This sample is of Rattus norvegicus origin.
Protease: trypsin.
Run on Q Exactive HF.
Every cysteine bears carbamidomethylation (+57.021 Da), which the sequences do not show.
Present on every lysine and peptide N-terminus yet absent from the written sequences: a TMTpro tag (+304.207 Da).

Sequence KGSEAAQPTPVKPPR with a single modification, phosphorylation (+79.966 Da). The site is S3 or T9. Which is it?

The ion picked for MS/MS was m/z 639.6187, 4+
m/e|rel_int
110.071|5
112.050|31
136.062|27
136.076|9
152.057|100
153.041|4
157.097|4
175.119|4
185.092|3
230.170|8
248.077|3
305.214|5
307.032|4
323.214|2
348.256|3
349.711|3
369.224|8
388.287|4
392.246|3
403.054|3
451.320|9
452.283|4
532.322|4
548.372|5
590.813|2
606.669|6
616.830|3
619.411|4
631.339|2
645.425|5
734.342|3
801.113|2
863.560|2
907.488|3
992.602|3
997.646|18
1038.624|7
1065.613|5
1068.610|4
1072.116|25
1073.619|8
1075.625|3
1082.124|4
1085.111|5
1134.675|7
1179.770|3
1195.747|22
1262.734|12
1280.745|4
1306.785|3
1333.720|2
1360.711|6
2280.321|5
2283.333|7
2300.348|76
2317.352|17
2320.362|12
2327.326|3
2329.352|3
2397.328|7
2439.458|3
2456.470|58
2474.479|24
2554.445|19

S3, not T9, is consistent with b6++ at 616.830, y8 at 1195.747 and b7 at 1360.711. The modification sits at S3, so the peptide is KGS(ph)EAAQPTPVKPPR.

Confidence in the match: high, 99%
Fragment assignments:
  175.119 y1
  305.214 tag ion
  369.224 y3
  616.830 b6++
  863.560 b3-H3PO4
  992.602 b4-H3PO4
  997.646 y6
  1085.111 b12-H2O++
  1134.675 b6-H3PO4
  1195.747 y8
  1262.734 b7-H3PO4
  1306.785 y9-NH3
  1360.711 b7